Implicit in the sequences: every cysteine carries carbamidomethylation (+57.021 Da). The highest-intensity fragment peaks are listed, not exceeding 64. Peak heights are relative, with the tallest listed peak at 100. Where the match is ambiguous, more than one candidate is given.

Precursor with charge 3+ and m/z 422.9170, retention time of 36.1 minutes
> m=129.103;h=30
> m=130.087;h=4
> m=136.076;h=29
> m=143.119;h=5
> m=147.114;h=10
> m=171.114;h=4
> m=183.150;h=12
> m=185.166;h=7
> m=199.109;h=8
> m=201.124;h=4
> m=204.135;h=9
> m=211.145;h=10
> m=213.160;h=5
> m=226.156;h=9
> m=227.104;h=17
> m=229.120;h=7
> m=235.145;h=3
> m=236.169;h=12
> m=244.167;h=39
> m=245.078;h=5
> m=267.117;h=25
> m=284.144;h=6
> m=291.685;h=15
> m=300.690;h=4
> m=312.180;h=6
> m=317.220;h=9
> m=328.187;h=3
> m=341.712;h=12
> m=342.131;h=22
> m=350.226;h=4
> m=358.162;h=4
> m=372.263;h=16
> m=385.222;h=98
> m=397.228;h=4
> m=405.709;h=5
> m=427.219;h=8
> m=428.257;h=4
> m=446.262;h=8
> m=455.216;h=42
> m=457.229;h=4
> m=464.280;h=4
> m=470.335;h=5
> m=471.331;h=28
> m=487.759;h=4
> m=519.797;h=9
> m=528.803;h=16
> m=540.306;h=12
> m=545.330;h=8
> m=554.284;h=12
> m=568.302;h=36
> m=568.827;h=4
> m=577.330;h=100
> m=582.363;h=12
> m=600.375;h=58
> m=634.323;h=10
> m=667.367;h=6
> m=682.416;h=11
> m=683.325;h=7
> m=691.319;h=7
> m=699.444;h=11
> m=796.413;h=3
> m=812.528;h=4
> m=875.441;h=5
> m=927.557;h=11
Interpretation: LPEDLVEVKPK 99%
Precursor mass error: +4.8 ppm
Protein: Plastin-3 (PLS3, P13797)
Taxon: Homo sapiens
Neutral mass: 1265.729 Da
Stretches of unproven order: none
Interpreted peaks: y10^2+ 577.330 | y10^3+ 385.222 | y5 600.375 | b4 455.216 | y2 244.167 | b5 568.302 | y1-H2O 129.103 | y4 471.331 | internal PED 342.131 | internal PE 227.104 | y9^2+ 528.803 | y3 372.263 | y5-H2O^2+ 291.685 | y5-H2O 582.363 | y6-NH3^2+ 341.712 | internal PEDLV 554.284 | a5 540.306 | a2 183.150 | y4^2+ 236.169 | y6 699.444 | y6-NH3 682.416 | y8 927.557 | y1 147.114 | b2 211.145 | y9-H2O^2+ 519.797 | y2-H2O 226.156 | internal PE-CO 199.109 | a4 427.219 | internal PEDLVE 683.325 | internal LV-CO 185.166 | internal DL 229.120 | b6 667.367 | internal LV 213.160 | internal ED 245.078 | y5^2+ 300.690 | y6^2+ 350.226 | y8^2+ 464.280 | internal EDL 358.162 | y7 812.528 | internal EDLV 457.229 | internal DL-CO 201.124 | y1-NH3 130.087 | b7 796.413 | internal DLV 328.187

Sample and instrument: Species of origin: Homo sapiens. Fragmentation type: HCD.